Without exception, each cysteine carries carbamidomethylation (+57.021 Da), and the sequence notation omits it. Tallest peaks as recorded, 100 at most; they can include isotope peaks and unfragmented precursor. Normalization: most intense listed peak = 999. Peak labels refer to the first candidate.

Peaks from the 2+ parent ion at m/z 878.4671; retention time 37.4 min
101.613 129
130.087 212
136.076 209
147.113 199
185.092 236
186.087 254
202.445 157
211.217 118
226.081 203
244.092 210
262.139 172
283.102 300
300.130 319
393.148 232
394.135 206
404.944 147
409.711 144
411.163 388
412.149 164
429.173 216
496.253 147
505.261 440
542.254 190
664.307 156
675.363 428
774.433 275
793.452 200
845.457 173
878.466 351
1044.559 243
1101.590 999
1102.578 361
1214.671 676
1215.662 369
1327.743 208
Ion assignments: 147.113 -> y1 +K, 262.139 -> y2 +D, 505.261 -> y5 +SGV, 675.363 -> y7 +GI, 774.433 -> y8 +V, 845.457 -> y9 +A, 1044.559 -> y11 +AQ, 1101.590 -> y12 +G, 1214.671 -> y13 +L, 1327.743 -> y14 +I, 244.092 -> b2 +EN, 429.173 -> b4 +GQ, 542.254 -> b5 +I, 130.087 -> y1-NH3, 226.081 -> b2-H2O, 283.102 -> b3-H2O, 411.163 -> b4-H2O, 412.149 -> b4-NH3, 878.466 -> precursor^2, 186.087 -> int. GQ, 300.130 -> int. NGQ
Sequence: ENGQILGAQAVGISGVDK
Estimated confidence: confident, 99%
Formula: C74H126N22O27
Monoisotopic mass: 1754.9163 Da
Intensity explained: 70%
Cleavages seen: 11 of 17
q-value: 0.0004

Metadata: Proteolysis: trypsin. MS/MS on Q Exactive HF, fragmentation by HCD.